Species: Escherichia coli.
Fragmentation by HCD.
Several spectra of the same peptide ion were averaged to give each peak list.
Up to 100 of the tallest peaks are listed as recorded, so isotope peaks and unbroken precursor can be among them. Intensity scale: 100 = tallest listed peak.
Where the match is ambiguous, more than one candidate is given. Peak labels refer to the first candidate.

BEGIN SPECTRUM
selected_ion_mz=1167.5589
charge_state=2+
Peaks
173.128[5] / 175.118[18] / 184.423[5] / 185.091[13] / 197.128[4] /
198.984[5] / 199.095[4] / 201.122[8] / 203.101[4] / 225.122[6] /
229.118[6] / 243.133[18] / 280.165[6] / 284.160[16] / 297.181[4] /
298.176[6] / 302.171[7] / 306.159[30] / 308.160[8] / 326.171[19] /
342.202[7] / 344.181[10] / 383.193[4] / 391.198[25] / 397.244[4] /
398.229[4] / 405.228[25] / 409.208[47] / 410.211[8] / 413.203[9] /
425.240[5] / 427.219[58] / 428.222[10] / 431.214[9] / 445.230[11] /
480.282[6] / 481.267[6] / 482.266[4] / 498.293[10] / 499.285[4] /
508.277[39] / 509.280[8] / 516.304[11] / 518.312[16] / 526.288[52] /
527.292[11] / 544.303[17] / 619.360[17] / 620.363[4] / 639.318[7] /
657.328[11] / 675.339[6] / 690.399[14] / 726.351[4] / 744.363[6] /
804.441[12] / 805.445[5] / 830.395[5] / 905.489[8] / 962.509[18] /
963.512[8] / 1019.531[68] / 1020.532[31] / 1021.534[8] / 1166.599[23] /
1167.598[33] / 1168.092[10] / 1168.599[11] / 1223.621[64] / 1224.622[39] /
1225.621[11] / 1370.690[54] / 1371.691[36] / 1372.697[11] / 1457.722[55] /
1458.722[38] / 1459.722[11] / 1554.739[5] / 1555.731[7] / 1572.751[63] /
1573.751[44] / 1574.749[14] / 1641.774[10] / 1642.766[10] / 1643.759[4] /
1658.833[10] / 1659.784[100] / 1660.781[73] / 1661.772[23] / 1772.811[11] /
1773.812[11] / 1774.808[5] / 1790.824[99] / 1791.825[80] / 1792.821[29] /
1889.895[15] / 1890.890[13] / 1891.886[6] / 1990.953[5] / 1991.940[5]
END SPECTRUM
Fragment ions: 175.118 y1 +R, 306.159 y2 +M, 405.228 y3 +V, 518.312 y4 +L, 619.360 y5 +T, 690.399 y6 +A, 804.441 y7 +N, 905.489 y8 +T, 962.509 y9 +G, 1019.531 y10 +G, 1223.621 y12 +GF, 1370.690 y13 +F, 1457.722 y14 +S, 1572.751 y15 +N[Deamidated], 1659.784 y16 +S, 830.395 y16++, 1790.824 y17 +M, 1889.895 y18 +V, 1990.953 y19 +T, 243.133 b2 +EL, 344.181 b3 +T, 445.230 b4 +T, 544.303 b5 +V, 675.339 b6 +M, 1554.739 y15-H2O, 1555.731 y15-NH3, 1641.774 y16-H2O, 1772.811 y17-H2O, 225.122 b2-H2O, 326.171 b3-H2O, 427.219 b4-H2O, 526.288 b5-H2O, 657.328 b6-H2O, 744.363 b7-H2O, 516.304 a5, 173.128 internal-TV-CO, 185.091 internal-TT-H2O, 201.122 internal-TV, 203.101 internal-TT, 284.160 internal-TTV-H2O, 302.171 internal-TTV, 428.222 b4-H2O isotope, 527.292 b5-H2O isotope, 620.363 y5 isotope, 805.445 y7 isotope, 963.512 y9 isotope, 1020.532 y10 isotope, 1021.534 y10 2nd isotope, 1224.622 y12 isotope, 1225.621 y12 2nd isotope, 1371.691 y13 isotope, 1372.697 y13 2nd isotope, 1458.722 y14 isotope, 1459.722 y14 2nd isotope, 1573.751 y15 isotope, 1574.749 y15 2nd isotope, 1642.766 y16-H2O isotope, 1643.759 y16-H2O 2nd isotope, 1660.781 y16 isotope, 1661.772 y16 2nd isotope, 1773.812 y17-H2O isotope, 1774.808 y17-H2O 2nd isotope, 1791.825 y17 isotope, 1792.821 y17 2nd isotope, 1890.890 y18 isotope, 1891.886 y18 2nd isotope, 1991.940 y19 isotope
Leading candidate: ELTTVMSN[Deamidated]SFGFGGTNATLVMR (high, 99%)
Modifications: deamidation on N8 | Elemental formula: C100H160N26O34S2 | Matched intensity: 82% | Cleavages seen: 19 of 21